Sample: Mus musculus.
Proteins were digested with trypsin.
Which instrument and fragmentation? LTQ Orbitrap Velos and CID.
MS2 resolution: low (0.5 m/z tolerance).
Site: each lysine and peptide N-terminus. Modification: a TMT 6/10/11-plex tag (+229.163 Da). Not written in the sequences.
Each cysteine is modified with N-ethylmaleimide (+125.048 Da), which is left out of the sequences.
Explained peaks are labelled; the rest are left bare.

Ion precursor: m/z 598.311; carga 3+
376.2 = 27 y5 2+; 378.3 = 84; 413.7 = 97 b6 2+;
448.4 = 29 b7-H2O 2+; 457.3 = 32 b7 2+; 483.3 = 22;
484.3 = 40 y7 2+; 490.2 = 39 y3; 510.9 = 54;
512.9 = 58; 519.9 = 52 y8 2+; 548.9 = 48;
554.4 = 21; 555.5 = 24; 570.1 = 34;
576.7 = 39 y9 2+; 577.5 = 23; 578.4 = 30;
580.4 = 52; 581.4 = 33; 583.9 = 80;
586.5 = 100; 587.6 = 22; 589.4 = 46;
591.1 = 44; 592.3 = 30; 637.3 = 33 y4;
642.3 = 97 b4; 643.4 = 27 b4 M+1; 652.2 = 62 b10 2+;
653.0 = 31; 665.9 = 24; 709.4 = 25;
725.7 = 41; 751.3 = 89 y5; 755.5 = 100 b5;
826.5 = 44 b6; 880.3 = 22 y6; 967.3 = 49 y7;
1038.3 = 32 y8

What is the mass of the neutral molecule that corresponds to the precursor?
1791.911 Da, the result of (m/z minus 1.00728) times 3.

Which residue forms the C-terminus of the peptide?
Arginine (R)

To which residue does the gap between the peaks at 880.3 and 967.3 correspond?
Observed difference: 87.0. Matching residue: serine (S). Residue mass: 87.0.

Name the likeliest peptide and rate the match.
GLELIASENFCSR
Assignment confidence: 0.99

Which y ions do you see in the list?
y3, y4, y5, y6, y7, y8 and y9.